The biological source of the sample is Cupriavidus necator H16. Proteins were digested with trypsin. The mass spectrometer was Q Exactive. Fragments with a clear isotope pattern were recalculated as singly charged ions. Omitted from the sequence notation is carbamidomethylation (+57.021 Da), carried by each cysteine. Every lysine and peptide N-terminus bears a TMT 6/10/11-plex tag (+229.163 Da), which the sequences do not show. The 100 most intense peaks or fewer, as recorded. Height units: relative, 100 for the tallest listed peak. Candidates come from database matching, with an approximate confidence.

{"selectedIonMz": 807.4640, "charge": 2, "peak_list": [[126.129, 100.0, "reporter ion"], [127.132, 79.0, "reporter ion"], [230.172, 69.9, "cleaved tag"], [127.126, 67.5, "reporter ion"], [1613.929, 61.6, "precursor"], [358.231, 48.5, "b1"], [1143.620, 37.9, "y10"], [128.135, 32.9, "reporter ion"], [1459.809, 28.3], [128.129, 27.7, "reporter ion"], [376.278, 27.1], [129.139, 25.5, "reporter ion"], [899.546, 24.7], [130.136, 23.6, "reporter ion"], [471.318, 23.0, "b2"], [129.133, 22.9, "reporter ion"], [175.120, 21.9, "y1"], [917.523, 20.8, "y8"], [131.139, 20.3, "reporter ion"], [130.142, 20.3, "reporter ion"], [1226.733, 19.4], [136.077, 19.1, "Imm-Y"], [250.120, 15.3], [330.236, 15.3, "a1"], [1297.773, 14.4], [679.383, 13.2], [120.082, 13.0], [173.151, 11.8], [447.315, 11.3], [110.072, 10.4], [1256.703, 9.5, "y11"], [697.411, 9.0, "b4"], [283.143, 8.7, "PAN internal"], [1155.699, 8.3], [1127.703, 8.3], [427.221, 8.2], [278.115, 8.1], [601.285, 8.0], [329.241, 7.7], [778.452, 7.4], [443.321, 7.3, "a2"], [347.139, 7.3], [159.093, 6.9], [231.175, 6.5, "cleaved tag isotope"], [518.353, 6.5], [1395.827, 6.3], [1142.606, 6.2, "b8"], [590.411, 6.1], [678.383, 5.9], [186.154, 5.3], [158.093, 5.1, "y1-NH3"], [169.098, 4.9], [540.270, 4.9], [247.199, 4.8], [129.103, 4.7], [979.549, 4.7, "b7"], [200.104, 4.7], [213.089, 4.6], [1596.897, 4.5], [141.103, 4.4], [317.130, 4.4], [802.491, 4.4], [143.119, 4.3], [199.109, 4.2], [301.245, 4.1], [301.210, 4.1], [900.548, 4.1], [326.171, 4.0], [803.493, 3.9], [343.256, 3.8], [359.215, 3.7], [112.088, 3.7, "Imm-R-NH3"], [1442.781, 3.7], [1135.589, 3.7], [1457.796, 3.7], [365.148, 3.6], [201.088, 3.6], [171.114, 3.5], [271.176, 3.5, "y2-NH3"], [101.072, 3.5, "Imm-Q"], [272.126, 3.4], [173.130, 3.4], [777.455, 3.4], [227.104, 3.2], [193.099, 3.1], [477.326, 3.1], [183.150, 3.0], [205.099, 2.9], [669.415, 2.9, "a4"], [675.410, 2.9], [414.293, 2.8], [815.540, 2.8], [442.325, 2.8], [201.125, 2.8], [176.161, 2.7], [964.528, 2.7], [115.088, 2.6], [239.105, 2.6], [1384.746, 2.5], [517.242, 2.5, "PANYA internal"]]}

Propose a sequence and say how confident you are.
1. QLPEPANYALLR - 0.99

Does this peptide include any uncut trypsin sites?
None.

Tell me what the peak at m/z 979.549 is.
Identity of m/z 979.549: b7 - the first 7 residues (QLPEPAN), charge 1+.

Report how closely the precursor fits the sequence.
With a calculated m/z of 807.4643, the error comes to -0.3 ppm.